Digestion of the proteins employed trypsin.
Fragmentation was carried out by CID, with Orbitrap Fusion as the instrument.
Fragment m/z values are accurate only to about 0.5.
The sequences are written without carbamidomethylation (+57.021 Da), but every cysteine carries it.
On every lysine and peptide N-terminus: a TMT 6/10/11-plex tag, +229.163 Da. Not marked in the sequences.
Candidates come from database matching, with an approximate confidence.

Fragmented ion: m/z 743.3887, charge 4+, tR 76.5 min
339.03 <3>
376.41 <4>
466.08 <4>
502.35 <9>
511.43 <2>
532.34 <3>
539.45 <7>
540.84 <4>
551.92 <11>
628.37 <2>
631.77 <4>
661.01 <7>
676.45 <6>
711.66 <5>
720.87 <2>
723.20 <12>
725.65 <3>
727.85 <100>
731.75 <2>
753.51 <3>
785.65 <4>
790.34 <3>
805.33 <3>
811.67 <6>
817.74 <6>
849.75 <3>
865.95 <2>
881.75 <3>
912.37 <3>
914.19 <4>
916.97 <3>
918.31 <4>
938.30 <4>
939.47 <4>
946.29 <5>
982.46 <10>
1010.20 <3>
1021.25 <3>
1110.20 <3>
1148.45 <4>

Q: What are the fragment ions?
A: y1 (376.41) | y2 (539.45) | y3 (676.45) | y15^2+ (1021.25) | b10^2+ (753.51) | b12^2+ (881.75) | b13^2+ (946.29) | b14^2+ (1010.20)

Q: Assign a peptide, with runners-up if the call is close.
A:
* KLTEAM(+15.99)GGGWQQEQFEHYK, 99%